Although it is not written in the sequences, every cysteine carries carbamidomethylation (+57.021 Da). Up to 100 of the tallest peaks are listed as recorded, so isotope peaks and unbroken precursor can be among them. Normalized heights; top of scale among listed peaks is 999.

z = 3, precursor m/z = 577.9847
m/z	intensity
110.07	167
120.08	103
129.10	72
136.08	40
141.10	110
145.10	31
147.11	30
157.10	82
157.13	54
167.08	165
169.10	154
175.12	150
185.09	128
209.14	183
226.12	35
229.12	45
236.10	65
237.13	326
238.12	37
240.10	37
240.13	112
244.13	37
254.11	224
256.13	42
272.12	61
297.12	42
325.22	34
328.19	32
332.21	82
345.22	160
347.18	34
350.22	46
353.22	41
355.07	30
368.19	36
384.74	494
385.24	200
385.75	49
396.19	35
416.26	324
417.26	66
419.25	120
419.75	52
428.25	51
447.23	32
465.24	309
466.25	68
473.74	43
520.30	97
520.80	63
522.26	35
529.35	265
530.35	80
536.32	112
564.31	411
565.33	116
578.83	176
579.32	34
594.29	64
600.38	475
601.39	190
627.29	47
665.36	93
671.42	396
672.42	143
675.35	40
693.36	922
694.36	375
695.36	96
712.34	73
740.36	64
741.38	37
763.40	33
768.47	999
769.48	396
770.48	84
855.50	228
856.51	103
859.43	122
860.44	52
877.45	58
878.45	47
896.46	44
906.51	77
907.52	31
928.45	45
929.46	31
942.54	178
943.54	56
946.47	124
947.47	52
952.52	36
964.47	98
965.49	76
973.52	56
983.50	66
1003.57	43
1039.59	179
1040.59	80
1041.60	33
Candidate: HVLDVEPSSPAALAGLR
ID confidence: firm, 99%
Calculated monoisotopic mass: 1730.9315 Da
Error: +0.4 ppm
Explained intensity: 86%
Backbone bonds with an ion: 14 of 16
Protein: Golgi reassembly-stacking protein 1 (GORASP1, Q9BQQ3)
Taxon: Homo sapiens
Measured neutral mass: 1730.932 Da
Stretches of unproven order: H1-V2, G15-L16
Interpreted peaks:
175.12  y1 +R
345.22  y3 +GL
416.26  y4 +A
529.35  y5 +L
600.38  y6 +A
671.42  y7 +A
768.47  y8 +P
384.74  y8^2
855.50  y9 +S
428.25  y9^2
942.54  y10 +S
1039.59  y11 +P
520.30  y11^2
237.13  b2 +HV
350.22  b3 +L
465.24  b4 +D
564.31  b5 +V
693.36  b6 +E
347.18  b6^2
877.45  b8 +PS
964.47  b9 +S
419.25  y9-18^2
332.21  b3-18
447.23  b4-18
675.35  b6-18
859.43  b8-18
946.47  b9-18
473.74  b9-18^2
522.26  b10-18^2
209.14  a2
536.32  a5
665.36  a6
141.10  internal-PA-28
157.10  internal-PS-28
167.08  internal-PS-18
169.10  internal-PA
185.09  internal-PS
229.12  internal-LD
238.12  internal-SPA-18
240.13  internal-PAA
254.11  internal-PSS-18
256.13  internal-SPA
272.12  internal-PSS
328.19  internal-VLD
353.22  internal-PAAL
110.07  immonium H
385.24  y8^2 iso1
385.75  y8^2 iso2
417.26  y4 iso1
419.75  y9-18^2 iso1
466.25  b4 iso1
520.80  y11^2 iso1
530.35  y5 iso1
601.39  y6 iso1
672.42  y7 iso1
694.36  b6 iso1
695.36  b6 iso2
769.48  y8 iso1
770.48  y8 iso2
856.51  y9 iso1
860.44  b8-18 iso1
878.45  b8 iso1
943.54  y10 iso1
947.47  b9-18 iso1
1040.59  y11 iso1
1041.60  y11 iso2

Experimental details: The sample was obtained from Homo sapiens. These are HCD spectra.